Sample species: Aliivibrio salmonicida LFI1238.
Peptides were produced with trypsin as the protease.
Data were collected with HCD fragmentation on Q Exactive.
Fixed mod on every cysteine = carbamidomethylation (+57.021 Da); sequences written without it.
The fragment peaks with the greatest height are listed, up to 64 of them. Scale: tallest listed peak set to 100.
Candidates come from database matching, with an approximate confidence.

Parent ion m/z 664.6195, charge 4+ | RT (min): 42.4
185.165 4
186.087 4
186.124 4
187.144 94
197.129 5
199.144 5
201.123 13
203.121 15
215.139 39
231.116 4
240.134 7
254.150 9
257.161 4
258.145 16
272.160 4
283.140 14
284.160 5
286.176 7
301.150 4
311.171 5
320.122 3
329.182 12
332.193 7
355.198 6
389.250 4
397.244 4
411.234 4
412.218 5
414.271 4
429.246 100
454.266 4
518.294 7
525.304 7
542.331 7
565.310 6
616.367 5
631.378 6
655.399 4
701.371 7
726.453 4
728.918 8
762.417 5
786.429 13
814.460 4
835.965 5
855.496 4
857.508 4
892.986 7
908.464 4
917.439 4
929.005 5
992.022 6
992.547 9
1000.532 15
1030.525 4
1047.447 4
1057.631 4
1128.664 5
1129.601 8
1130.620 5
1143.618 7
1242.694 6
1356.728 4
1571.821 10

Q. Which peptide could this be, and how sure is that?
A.
1) TLASLGIGSANVDTIIHHEALIPGQK 99%

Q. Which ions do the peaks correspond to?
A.
186.087,internal AN
187.144,a2
197.129,b2-H2O
201.123,internal SL
215.139,b2
254.150,internal LAS-H2O
257.161,y2-H2O
258.145,y2-NH3
272.160,internal LAS
283.140,internal PGQ
286.176,b3
329.182,internal ASLG
332.193,y3
355.198,b4-H2O
411.234,y4-H2O
412.218,y4-NH3
429.246,y4
525.304,b6-H2O
542.331,y5
565.310,y10^2
726.453,y7
728.918,y13^2
786.429,y14^2
835.965,y15^2
855.496,y8
892.986,y16^2
992.022,b20-H2O^2
992.547,y9
1000.532,y19^2
1242.694,y11
Probable second peptide in the scan: VVVEKPQVEVKDEDVAEMLETLR (4+, m/z 664.60): b2 199.144, y3 389.250, y4 518.294, y5 631.378, y6 762.417